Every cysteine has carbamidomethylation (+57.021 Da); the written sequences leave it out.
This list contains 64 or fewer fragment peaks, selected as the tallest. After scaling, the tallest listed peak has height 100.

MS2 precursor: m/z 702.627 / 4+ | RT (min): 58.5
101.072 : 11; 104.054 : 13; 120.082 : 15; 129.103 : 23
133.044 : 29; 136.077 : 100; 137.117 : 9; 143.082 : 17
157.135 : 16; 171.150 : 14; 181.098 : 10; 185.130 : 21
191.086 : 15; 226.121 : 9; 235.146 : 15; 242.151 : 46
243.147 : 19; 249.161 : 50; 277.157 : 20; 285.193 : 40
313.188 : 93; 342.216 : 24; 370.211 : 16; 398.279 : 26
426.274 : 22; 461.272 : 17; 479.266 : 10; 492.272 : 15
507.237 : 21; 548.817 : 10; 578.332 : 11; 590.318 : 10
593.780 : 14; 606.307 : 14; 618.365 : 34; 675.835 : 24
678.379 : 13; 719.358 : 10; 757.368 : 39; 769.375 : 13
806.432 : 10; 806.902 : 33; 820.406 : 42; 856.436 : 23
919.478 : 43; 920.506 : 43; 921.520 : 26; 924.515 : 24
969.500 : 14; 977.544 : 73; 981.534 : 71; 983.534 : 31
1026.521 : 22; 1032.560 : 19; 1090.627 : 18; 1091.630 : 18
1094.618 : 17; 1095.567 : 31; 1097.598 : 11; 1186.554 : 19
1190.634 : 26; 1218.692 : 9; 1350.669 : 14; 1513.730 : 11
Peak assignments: {"129.103": "y1-H2O", "133.044": "imm C(cam)", "136.077": "imm Y", "249.161": "a2", "277.157": "b2", "342.216": "int NKV", "461.272": "y4", "479.266": "int PPNGL", "492.272": "b9²⁺", "548.817": "b10²⁺", "578.332": "int PPNGLV", "590.318": "y5", "618.365": "b5", "675.835": "y12²⁺", "719.358": "y6", "757.368": "y13²⁺", "806.432": "y22³⁺", "806.902": "y14²⁺", "820.406": "y7", "856.436": "y15²⁺", "919.478": "y8", "983.534": "b9", "1032.560": "y9", "1095.567": "y20²⁺", "1190.634": "y11", "1350.669": "y12", "1513.730": "y13"}
Potential peptides:
  LYNKVPPNGLVVYCGTIVTEEGKEK - 0.99
Elemental formula: C126H203N31O39S; Matched intensity: 45%; Bond coverage: 15 of 24; From protein: Eukaryotic peptide chain release factor subunit 1 (ETF1, P62495); Neutral mass: 2806.479 Da; Residues the ladder does not order: L1-Y2, K4-V5, P6-G9, G15-T16, G22-K25

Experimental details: The sample originates from Homo sapiens. The study asks which proteins lenalidomide targets for ubiquitination and degradation in myeloid cells relevant to del(5q) myelodysplastic syndrome. Triplex SILAC-labelled cells treated with DMSO or lenalidomide at several doses were mixed and analysed both after diGly (K-ε-GG) ubiquitin remnant enrichment and at the whole proteome level, each with two label-swapped replicates and basic reversed-phase fractionation. Recorded for this sample: extract: whole proteome; method: triplex SILAC (light/medium/heavy), basic reversed-phase fractionation, Q Exactive; silac mix: light DMSO, medium lenalidomide 1 uM, heavy lenalidomide 10 uM; fraction: 15. For digestion, trypsin was used. Tandem mass spectra were obtained by HCD.